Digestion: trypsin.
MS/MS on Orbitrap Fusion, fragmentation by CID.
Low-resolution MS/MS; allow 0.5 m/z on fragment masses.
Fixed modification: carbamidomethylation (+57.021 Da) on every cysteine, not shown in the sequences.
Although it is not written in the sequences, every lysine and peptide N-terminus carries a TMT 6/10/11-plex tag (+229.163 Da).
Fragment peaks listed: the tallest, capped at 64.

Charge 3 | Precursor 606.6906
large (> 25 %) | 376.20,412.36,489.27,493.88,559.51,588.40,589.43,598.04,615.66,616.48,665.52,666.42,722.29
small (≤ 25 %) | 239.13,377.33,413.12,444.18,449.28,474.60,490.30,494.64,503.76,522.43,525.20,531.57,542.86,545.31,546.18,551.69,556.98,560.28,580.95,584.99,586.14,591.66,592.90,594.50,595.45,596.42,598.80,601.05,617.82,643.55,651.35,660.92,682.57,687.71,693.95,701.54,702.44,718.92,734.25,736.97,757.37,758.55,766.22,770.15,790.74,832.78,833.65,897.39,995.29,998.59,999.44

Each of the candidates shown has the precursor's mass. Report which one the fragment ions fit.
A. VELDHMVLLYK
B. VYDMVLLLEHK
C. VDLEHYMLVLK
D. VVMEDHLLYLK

Choice C (VDLEHYMLVLK). Compare the matched b and y ions: 4 for A, 2 for B, 15 for C and 5 for D.

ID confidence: 99%
Annotation: y1 at 376.20; y1 13C at 377.33; b5 2+ at 412.36; b2 at 444.18; y2 at 489.27; y2 13C at 490.30; b6 2+ at 493.88; b7 2+ at 559.51; y3 at 588.40; p-H2O 3+ at 601.05; b8 2+ at 615.66; b9 2+ at 665.52; y4 at 701.54; y4 13C at 702.44; b10 2+ at 722.29